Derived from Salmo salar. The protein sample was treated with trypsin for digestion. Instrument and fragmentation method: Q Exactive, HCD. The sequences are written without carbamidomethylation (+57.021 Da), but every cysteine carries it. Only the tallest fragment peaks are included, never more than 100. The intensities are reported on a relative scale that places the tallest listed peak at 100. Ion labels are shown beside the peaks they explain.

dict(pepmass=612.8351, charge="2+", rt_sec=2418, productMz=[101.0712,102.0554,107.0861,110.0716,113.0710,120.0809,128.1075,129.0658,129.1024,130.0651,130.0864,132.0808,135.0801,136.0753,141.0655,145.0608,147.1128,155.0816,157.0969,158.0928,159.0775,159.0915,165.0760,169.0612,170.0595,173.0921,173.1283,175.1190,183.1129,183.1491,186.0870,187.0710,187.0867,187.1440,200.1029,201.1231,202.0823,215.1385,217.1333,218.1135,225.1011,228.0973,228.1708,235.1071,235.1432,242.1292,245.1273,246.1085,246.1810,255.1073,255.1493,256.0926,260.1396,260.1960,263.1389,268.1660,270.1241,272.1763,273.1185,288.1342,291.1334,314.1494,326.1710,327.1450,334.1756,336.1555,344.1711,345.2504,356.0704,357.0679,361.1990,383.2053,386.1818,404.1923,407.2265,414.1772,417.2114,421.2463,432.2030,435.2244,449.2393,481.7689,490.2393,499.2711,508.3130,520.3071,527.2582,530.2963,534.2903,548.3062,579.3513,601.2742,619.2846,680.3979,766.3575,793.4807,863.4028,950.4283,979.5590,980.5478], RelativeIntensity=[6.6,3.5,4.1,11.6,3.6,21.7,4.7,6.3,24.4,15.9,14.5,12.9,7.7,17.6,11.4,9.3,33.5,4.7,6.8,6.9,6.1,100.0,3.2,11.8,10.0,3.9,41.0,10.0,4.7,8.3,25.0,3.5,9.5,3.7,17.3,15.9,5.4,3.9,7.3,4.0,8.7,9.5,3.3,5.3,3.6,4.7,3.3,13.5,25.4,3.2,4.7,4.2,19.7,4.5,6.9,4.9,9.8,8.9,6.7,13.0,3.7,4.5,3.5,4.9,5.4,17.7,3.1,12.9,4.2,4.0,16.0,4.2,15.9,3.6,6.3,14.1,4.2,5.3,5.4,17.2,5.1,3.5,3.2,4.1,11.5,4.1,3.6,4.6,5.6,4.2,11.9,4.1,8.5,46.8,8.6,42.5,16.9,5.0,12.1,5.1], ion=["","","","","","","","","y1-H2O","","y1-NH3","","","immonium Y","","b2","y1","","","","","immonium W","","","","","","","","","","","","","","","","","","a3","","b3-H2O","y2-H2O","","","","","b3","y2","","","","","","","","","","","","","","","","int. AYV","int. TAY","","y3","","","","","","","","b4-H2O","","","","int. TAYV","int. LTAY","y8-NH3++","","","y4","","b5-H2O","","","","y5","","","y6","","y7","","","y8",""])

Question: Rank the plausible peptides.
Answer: SGTWLTAYVVK
Assignment confidence: 0.99

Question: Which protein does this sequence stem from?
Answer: Complement C3 isoform X1 (LOC106564830, A0A1S3L7F1), residues 1064 to 1074.

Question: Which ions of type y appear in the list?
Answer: y1, y2, y3, y4, y5, y6, y7 and y8.